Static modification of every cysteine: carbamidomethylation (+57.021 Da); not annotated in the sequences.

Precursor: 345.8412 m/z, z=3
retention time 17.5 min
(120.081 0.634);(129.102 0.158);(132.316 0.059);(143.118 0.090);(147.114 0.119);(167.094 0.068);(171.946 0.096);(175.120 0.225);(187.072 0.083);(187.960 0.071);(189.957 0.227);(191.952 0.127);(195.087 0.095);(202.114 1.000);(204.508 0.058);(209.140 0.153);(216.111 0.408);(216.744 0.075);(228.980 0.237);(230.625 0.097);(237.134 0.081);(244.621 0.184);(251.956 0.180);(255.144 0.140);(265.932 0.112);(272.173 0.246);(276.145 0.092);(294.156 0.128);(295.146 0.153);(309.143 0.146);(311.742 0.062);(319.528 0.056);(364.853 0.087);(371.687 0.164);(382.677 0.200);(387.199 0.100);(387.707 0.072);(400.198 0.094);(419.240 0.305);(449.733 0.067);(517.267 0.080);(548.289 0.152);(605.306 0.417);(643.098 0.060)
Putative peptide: HVGHGEFPR (0.99)
Elemental formula: C46H66N16O12 | Precursor error: -2.7 ppm | Cleavages seen: 8 of 8 | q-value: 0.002 | Order taken from the database: none
Ion assignments:
- 175.120: y1
- 272.173: y2
- 419.240: y3
- 548.289: y4
- 605.306: y5
- 371.687: y6++
- 400.198: y7++
- 449.733: y8++
- 237.134: b2
- 294.156: b3
- 216.111: b4++
- 244.621: b5++
- 309.143: b6++
- 382.677: b7++
- 255.144: y2-NH3
- 276.145: b3-H2O
- 209.140: a2
- 167.094: internal-GH-CO
- 187.072: internal-GE
- 195.087: internal-GH
- 120.081: immonium F

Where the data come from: The protease here was trypsin. Mass spectrometer: Orbitrap Exploris 480. Fragmentation method: HCD.